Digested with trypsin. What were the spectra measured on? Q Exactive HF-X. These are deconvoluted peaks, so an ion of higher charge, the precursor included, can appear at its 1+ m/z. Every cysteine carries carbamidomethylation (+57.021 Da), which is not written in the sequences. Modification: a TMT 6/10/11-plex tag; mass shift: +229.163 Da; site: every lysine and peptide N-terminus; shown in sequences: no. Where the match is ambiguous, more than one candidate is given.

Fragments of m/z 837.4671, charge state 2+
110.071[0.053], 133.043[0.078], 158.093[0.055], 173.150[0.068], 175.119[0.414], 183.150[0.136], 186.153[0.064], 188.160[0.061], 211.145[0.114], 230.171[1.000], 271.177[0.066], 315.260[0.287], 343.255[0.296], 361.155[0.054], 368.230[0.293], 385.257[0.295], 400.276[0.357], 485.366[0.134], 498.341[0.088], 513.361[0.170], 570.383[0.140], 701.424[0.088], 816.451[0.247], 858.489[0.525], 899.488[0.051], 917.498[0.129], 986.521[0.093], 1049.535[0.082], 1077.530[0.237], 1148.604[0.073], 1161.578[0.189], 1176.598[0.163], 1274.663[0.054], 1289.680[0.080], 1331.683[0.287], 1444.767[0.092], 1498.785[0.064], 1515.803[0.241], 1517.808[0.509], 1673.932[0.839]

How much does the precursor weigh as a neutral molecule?
In daltons, 1672.920, from (m/z − 1.00728) × 2.

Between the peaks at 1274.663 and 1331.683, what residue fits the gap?
The gap is 57.020, which matches glycine (G), residue mass 57.021.

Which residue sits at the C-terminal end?
Arginine, symbol R.

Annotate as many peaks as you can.
175.119 [y1], 385.257 [y3], 498.341 [y4], 858.489 [y7], 1161.578 [y10], 1274.663 [y11], 1331.683 [y12], 343.255 [b1], 400.276 [b2], 513.361 [b3], 570.383 [b4], 701.424 [b5], 816.451 [b6], 917.498 [b7], 1077.530 [b8], 1176.598 [b9], 1289.680 [b10], 158.093 [y1-NH3], 271.177 [y2-NH3], 368.230 [y3-NH3], 899.488 [b7-H2O], 315.260 [a1], 485.366 [a3], 1049.535 [a8], 1148.604 [a9], 1673.932 [precursor], 183.150 [int(IP-CO)], 211.145 [int(IP)], 361.155 [int(TCV)], 133.043 [imm. C(cam)], 230.171 [intact tag]

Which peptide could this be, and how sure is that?
LGIGMDTCVIPLR
Posterior probability: 99%

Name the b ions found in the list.
b1, b2, b3, b4, b5, b6, b7, b8, b9 and b10.

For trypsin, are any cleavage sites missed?
Zero.